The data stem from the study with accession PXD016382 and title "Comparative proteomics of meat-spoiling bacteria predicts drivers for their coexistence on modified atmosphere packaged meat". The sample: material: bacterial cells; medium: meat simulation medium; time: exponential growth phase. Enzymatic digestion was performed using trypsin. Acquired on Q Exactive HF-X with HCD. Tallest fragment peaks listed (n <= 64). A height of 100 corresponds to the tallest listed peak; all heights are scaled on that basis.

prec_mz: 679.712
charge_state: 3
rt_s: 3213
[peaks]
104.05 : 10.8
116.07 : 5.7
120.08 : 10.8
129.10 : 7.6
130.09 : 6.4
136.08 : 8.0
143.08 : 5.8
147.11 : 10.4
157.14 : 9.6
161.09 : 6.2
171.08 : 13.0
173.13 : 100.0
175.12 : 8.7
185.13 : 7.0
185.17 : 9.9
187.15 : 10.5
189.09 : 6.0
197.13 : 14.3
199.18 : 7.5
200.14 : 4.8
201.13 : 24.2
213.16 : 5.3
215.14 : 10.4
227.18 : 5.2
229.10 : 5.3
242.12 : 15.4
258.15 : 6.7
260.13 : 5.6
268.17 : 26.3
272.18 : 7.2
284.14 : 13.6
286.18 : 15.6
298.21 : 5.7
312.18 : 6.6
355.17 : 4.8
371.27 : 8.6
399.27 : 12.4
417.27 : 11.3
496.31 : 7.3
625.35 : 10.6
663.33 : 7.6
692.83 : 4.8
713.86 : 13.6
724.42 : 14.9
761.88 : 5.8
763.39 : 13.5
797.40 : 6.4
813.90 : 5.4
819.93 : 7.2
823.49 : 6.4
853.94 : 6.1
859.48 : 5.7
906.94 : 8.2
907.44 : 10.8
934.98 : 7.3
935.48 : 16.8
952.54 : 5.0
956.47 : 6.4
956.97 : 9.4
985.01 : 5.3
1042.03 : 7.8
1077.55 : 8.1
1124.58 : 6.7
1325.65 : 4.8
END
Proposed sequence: LTALIVTSNGDEVVEALHR (very strong, 99%)
Monoisotopic mass: 2036.0902 Da
Bond coverage: 14 of 18
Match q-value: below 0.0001
What each peak is: 268.17 is b3-H2O; 286.18 is b3; 724.42 is y6; 197.13 is b2-H2O; 713.86 is y13 2+; 763.39 is y14 2+; 399.27 is b4; 625.35 is y5; 187.15 is a2; 215.14 is b2; 175.12 is y1; 371.27 is a4; 663.33 is y12 2+; 496.31 is y4; 819.93 is y15 2+; 1124.58 is y10; 312.18 is y2; 823.49 is y7; 298.21 is ALI internal; 952.54 is y8; 1325.65 is y12